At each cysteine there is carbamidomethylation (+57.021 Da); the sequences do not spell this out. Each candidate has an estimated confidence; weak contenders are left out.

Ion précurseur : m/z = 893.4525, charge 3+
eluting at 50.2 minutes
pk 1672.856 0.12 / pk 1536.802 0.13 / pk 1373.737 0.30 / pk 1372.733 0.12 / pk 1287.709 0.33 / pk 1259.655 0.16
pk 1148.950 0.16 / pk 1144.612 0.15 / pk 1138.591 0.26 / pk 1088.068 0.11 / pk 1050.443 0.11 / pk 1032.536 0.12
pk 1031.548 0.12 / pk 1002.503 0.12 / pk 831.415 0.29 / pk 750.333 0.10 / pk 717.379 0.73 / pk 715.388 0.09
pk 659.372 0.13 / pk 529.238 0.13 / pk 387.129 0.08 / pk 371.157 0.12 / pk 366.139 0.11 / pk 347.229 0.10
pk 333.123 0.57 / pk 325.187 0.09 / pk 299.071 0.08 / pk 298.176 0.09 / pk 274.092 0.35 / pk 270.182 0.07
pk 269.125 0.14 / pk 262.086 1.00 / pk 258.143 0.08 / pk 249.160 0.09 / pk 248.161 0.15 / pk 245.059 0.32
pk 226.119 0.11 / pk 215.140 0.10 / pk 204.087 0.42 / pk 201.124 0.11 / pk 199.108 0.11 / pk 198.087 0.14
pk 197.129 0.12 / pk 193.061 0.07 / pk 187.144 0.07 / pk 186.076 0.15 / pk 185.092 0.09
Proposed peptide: NM(ox)AASTTITVHYLDLSLNPSGEVTK 90%
Modifications: oxidation on M2 | Calculated monoisotopic mass: 2677.3269 Da | Intensity explained: 57% | Cleavages seen: 10 of 24 | Residues whose order the peaks leave open: N1-M2, A4-V10, H11-Y12, D14-L15, S16-L17, P19-E22, T24-K25
Peaks accounted for: 185.092 [internal PS]; 187.144 [internal TI-CO]; 197.129 [internal TI-H2O]; 198.087 [b2-CH4SO]; 201.124 [internal TV]; 215.140 [internal TI]; 245.059 [b2-NH3]; 248.161 [y2]; 258.143 [y5-H2O 2+]; 262.086 [b2]; 269.125 [b3-CH4SO]; 325.187 [internal LNP]; 333.123 [b3]; 347.229 [y3]; 371.157 [internal PSGE]; 387.129 [b4-NH3]; 529.238 [internal HYLD]; 717.379 [y7]; 831.415 [y8]; 1031.548 [y10]; 1259.655 [y12]; 1372.733 [y13]; 1672.856 [y15]

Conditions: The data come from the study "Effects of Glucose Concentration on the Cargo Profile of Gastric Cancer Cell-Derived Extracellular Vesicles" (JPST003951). The sample was sourced from Mus musculus. Conditions of this sample: strain: GAN-KP gastric cancer cells; material: extracellular vesicles from conditioned medium. Digestion was done with trypsin. Source instrument: Q Exactive.